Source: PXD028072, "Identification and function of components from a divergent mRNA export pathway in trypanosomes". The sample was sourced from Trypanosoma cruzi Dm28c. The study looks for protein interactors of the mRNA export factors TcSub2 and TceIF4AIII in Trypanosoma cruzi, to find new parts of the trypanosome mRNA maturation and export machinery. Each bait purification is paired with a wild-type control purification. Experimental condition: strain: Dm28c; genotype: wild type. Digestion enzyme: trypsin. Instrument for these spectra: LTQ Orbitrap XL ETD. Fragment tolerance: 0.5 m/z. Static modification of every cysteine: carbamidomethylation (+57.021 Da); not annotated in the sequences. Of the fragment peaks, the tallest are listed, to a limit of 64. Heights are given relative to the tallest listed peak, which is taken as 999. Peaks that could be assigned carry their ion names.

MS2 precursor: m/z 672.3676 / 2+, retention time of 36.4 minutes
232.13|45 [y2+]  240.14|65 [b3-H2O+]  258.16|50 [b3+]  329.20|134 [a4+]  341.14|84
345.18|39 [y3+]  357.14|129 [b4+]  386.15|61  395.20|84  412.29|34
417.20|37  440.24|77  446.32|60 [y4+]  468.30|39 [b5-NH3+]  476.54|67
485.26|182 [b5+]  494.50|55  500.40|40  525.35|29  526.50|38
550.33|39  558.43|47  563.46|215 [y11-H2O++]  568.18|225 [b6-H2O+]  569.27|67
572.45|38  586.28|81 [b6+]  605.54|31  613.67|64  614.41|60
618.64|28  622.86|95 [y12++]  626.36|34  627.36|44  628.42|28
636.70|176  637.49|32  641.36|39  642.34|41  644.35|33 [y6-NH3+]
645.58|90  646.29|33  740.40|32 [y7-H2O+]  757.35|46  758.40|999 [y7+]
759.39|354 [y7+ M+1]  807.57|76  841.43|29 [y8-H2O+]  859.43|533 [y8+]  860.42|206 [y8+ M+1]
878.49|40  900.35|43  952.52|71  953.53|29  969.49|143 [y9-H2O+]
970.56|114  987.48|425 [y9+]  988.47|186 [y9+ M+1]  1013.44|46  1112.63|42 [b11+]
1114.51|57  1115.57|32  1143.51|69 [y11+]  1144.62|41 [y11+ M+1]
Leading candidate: VTGVQTPTNTIGR
Confidence: almost certain, 99%
Error: +0.1 ppm
Intensity explained: 68%
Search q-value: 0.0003
Source protein: T-complex protein 1 subunit delta (TCDM_09015, V5AR01)
Position in protein: 363-375
Protein's organism: Trypanosoma cruzi
Observed mass: 1342.721 Da